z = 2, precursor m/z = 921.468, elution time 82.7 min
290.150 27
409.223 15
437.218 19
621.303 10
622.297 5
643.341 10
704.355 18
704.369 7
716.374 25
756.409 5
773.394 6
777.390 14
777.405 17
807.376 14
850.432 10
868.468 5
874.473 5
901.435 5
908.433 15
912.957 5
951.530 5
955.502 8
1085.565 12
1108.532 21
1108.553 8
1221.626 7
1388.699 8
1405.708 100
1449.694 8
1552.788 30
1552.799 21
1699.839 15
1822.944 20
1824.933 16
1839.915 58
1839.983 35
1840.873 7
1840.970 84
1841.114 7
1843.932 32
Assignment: AAFFPSISLTANAGTMSR - 90%
Calculated monoisotopic mass: 1840.9142 Da
Bonds covered: 8 of 17
Measured neutral mass: 1840.921 Da
Peak assignments: b3 at 290.150, a4 at 409.223, b4 at 437.218, b6 at 621.303, y6 at 622.297, b7-H2O at 716.374, y8 at 807.376, y16++ at 850.432, y9 at 908.433, parent-NH3++ at 912.957, y11 at 1108.532, y12 at 1221.626, y14-NH3 at 1388.699, y14 at 1405.708, y15 at 1552.788, y16 at 1699.839

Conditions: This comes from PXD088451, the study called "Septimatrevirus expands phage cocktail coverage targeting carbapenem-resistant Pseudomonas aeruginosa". Proteolytic enzyme: trypsin. Recorded on timsTOF HT.